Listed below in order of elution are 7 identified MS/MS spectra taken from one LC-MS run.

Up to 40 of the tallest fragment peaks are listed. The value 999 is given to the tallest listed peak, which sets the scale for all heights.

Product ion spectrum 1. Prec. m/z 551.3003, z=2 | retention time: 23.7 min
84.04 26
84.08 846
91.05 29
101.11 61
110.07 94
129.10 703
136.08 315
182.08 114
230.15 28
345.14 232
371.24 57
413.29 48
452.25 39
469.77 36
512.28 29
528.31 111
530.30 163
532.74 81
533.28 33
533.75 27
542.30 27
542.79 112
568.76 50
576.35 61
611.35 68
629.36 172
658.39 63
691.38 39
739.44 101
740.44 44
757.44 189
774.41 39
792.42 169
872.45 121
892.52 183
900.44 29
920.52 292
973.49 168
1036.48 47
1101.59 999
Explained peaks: y1 +Y 182.08; y2 +Y 345.14; y7 872.45; y8 +T 973.49; b2 +KT 230.15; b5 +DGK 530.30; b6 +K 658.39; b7 +V 757.44; b8 +Y 920.52; b5-H2O 512.28; b7-H2O 739.44; b7-NH3 740.44; b8-NH3 2+ 452.25; a1 101.11; a8 892.52; prec-H2O 2+ 542.30; prec-NH3 2+ 542.79; prec 1101.59; imm. K-NH3 84.08; imm. Y 136.08
Candidates, best first: {"KTDGKKVYY": "very strong, 99%"}
Monoisotopic mass: 1100.5866 Da
Matched intensity: 68%
Cleavages seen: 6 of 8

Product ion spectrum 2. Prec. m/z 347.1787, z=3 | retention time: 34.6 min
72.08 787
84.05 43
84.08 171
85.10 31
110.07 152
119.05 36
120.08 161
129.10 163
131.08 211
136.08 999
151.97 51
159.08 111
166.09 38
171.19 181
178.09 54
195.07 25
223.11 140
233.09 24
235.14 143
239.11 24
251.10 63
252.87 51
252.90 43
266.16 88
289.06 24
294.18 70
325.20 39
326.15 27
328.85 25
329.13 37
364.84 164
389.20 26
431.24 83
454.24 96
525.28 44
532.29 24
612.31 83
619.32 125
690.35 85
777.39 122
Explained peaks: y1 +F 166.09; y2 +K 294.18; y3 +H 431.24; y4 +T 532.29; y5 +S 619.32; y6 +A 690.35; y7 +S 777.39; y7 2+ 389.20; a2 235.14; SA-CO internal 131.08; SA internal 159.08; YS-CO internal 223.11; YS-H2O internal 233.09; TH internal 239.11; YS internal 251.10; HK internal 266.16; STH internal 326.15; STHK internal 454.24; imm. V 72.08; imm. K-NH3 84.08; imm. H 110.07; imm. F 120.08; imm. Y 136.08
Candidates, best first: {"VYSASTHKF": "very strong, 99%"}
Monoisotopic mass: 1038.5134 Da
Matched intensity: 77%
Cleavages seen: 7 of 8

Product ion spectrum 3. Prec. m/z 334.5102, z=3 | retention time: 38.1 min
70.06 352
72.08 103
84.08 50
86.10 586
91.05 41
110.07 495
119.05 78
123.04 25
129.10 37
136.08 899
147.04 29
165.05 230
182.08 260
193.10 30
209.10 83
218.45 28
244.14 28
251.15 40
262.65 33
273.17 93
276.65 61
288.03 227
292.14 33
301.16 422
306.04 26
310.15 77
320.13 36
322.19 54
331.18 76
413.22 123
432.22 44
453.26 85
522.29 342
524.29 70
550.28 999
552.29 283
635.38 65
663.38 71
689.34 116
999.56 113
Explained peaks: y1 +Y 182.08; y3 +HL 432.22; b2 +RS 244.14; b3 +G 301.16; b6-H2O 552.29; b6-H2O 2+ 276.65; b7-H2O 689.34; a3 273.17; AH internal 209.10; HL internal 251.15; TAH-H2O internal 292.14; TAH internal 310.15; AHL internal 322.19; imm. P 70.06; imm. L/I 86.10; imm. H 110.07; imm. Y 136.08
Candidates, best first: {"RSGPTAHLY": "very strong, 99%"}
Monoisotopic mass: 1000.5090 Da
Matched intensity: 57%
Cleavages seen: 4 of 8

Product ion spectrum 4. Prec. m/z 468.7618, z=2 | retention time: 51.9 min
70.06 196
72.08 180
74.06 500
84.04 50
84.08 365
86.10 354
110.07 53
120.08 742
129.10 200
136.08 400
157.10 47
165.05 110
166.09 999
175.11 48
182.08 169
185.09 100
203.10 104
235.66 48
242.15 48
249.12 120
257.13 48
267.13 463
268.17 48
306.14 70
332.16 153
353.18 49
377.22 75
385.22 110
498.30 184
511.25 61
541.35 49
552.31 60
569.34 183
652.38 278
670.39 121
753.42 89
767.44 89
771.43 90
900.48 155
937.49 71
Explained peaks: y1 +F 166.09; y2 +T 267.13; b3 +KQQ 385.22; b4 +I 498.30; b5 +A 569.34; b6 +T 670.39; b7 +T 771.43; y2-H2O 249.12; b6-H2O 652.38; b7-H2O 753.42; b7-H2O 2+ 377.22; a5 541.35; TT-CO internal 175.11; TT-H2O internal 185.09; TT internal 203.10; QI internal 242.15; QQ internal 257.13; imm. T 74.06; imm. Q-NH3 84.04; imm. K-NH3 84.08; imm. L/I 86.10; imm. F 120.08
Candidates, best first: {"KQQIATTF": "very strong, 99%"}
Monoisotopic mass: 935.5076 Da
Matched intensity: 70%
Cleavages seen: 5 of 7

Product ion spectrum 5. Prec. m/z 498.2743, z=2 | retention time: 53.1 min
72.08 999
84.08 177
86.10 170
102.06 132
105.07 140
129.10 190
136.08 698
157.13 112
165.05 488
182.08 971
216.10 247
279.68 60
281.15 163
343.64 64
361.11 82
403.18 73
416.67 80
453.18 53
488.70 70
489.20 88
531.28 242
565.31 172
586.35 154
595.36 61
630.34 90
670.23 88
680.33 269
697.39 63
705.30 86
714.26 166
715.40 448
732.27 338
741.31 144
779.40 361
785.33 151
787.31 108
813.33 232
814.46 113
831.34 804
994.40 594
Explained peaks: y1 +Y 182.08; y2 +V 281.15; b6 586.35; b7 +E 715.40; b7-H2O 697.39; a2 157.13; SSVE internal 403.18; imm. V 72.08; imm. K-NH3 84.08; imm. L/I 86.10; imm. E 102.06; imm. Y 136.08
Candidates, best first: {"ALKSSVEVY": "strong, 90%"}
Monoisotopic mass: 994.5335 Da
Matched intensity: 43%
Cleavages seen: 3 of 8

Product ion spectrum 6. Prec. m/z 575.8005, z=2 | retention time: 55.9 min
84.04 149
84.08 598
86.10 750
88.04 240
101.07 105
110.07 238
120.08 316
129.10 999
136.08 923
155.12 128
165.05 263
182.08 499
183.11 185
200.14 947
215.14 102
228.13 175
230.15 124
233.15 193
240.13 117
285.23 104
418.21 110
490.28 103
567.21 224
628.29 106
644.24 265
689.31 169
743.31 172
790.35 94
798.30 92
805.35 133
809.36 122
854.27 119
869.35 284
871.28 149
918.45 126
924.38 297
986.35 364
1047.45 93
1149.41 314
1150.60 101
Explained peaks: y2 +TL 233.15; b5 689.31; b6 +T 790.35; b7 +K 918.45; y2-H2O 215.14; b2-NH3 240.13; prec 1150.60; imm. Q-NH3 84.04; imm. K-NH3 84.08; imm. L/I 86.10; imm. D 88.04; imm. Q 101.07
Candidates, best first: {"KQMWDTKTL": "strong, 90%"}
Monoisotopic mass: 1149.5852 Da
Matched intensity: 26%
Cleavages seen: 3 of 8

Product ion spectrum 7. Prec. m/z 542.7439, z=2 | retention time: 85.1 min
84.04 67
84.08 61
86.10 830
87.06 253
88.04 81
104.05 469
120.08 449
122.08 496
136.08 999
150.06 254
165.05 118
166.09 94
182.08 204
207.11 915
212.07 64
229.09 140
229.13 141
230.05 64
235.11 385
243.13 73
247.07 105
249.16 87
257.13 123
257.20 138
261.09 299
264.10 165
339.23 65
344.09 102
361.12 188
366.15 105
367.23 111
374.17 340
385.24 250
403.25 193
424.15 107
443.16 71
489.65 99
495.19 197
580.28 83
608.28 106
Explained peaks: y1 +M 150.06; y2 +N 264.10; b2 +AY 235.11; b3 +M 366.15; b4 +E 495.19; b5 +L 608.28; y2-NH3 247.07; y3-NH3 361.12; a2 207.11; a5 580.28; NN internal 229.09; EL internal 243.13; ME internal 261.09; MEL internal 374.17; YME internal 424.15; imm. E-H2O 84.04; imm. L/I 86.10; imm. N 87.06; imm. M 104.05; imm. Y 136.08
Candidates, best first: {"AYMELVNNM": "very strong, 99%"}
Monoisotopic mass: 1083.4729 Da
Matched intensity: 67%
Cleavages seen: 6 of 8

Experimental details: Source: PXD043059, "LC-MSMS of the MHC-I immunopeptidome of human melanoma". Sample: Homo sapiens. Keep in mind that nobody digested this sample with a protease before measuring it. Spectra from orbitrap.